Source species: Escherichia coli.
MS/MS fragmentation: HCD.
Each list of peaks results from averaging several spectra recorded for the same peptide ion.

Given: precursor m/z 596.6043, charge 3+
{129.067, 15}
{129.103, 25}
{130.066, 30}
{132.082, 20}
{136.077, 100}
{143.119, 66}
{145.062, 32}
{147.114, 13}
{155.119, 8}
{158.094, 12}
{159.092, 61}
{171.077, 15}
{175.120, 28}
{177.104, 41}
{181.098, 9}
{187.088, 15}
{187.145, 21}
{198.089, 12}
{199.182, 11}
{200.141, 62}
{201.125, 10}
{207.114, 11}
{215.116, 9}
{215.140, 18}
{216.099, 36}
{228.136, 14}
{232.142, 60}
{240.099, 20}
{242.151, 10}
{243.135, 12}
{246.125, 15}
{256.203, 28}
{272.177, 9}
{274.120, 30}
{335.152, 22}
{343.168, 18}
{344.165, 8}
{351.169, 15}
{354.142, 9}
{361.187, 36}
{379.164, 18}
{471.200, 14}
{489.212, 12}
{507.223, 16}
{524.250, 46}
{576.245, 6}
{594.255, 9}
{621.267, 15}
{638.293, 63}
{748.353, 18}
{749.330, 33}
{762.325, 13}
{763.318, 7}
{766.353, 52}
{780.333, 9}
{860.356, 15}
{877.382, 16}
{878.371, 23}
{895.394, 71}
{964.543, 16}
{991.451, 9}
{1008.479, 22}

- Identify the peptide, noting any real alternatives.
  1) SGAYQSWIEQNYEGR (confident)

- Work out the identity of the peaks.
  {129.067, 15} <int. GA>
{129.103, 25} <?>
{130.066, 30} <?>
{132.082, 20} <?>
{136.077, 100} <immonium Y>
{143.119, 66} <?>
{145.062, 32} <b2>
{147.114, 13} <?>
{155.119, 8} <?>
{158.094, 12} <y1-NH3>
{159.092, 61} <immonium W>
{171.077, 15} <?>
{175.120, 28} <y1>
{177.104, 41} <?>
{181.098, 9} <y3^2>
{187.088, 15} <?>
{187.145, 21} <?>
{198.089, 12} <b3-H2O>
{199.182, 11} <?>
{200.141, 62} <?>
{201.125, 10} <?>
{207.114, 11} <?>
{215.116, 9} <y2-NH3>
{215.140, 18} <int. IE-CO>
{216.099, 36} <b3>
{228.136, 14} <?>
{232.142, 60} <y2>
{240.099, 20} <?>
{242.151, 10} <?>
{243.135, 12} <int. IE>
{246.125, 15} <int. SW-CO>
{256.203, 28} <?>
{272.177, 9} <?>
{274.120, 30} <int. SW>
{335.152, 22} <?>
{343.168, 18} <?>
{344.165, 8} <?>
{351.169, 15} <a4>
{354.142, 9} <?>
{361.187, 36} <y3>
{379.164, 18} <b4>
{471.200, 14} <?>
{489.212, 12} <b5-H2O>
{507.223, 16} <b5>
{524.250, 46} <y4>
{576.245, 6} <b6-H2O>
{594.255, 9} <b6>
{621.267, 15} <y5-NH3>
{638.293, 63} <y5>
{748.353, 18} <?>
{749.330, 33} <y6-NH3>
{762.325, 13} <b7-H2O>
{763.318, 7} <b7-H2O 13C>
{766.353, 52} <y6>
{780.333, 9} <b7>
{860.356, 15} <?>
{877.382, 16} <y7-H2O>
{878.371, 23} <y7-NH3>
{895.394, 71} <y7>
{964.543, 16} <?>
{991.451, 9} <y8-NH3>
{1008.479, 22} <y8>